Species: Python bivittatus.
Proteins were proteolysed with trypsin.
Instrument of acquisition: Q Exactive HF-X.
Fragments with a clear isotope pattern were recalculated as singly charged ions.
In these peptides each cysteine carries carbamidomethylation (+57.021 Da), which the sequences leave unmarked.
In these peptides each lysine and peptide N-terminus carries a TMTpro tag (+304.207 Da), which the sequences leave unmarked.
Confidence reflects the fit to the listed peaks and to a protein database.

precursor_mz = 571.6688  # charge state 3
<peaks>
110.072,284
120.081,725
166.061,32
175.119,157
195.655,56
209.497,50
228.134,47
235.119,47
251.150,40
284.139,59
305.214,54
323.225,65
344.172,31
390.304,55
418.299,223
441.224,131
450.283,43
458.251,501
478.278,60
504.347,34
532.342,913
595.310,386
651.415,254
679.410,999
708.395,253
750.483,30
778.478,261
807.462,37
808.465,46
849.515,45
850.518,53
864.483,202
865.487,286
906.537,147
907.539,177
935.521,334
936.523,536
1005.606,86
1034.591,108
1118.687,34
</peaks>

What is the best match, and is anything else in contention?
* INFVAGVIHPWR (0.99)

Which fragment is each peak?
679.410	b3
532.342	b2
120.081	immonium F
458.251	y3
595.310	y4
935.521	y8
110.072	immonium H
778.478	b4
651.415	a3
708.395	y5
418.299	b1
864.483	y7
175.119	y1
906.537	b6
441.224	y3-NH3
1034.591	y9
1005.606	b7
284.139	internal-PW
390.304	a1
305.214	whole tag
228.134	internal-VAG
235.119	internal-HP
849.515	b5
251.150	internal-IH
807.462	y6
1118.687	b8
504.347	a2
344.172	y2-NH3
750.483	a4

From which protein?
V-type proton ATPase subunit a (TCIRG1, A0A9F2MYD3), residues 174 to 185.

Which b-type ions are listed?
b1, b2, b3, b4, b5, b6, b7 and b8.

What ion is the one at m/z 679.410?
m/z 679.410 is due to b3, that is, the first 3 residues (INF), charge 1+.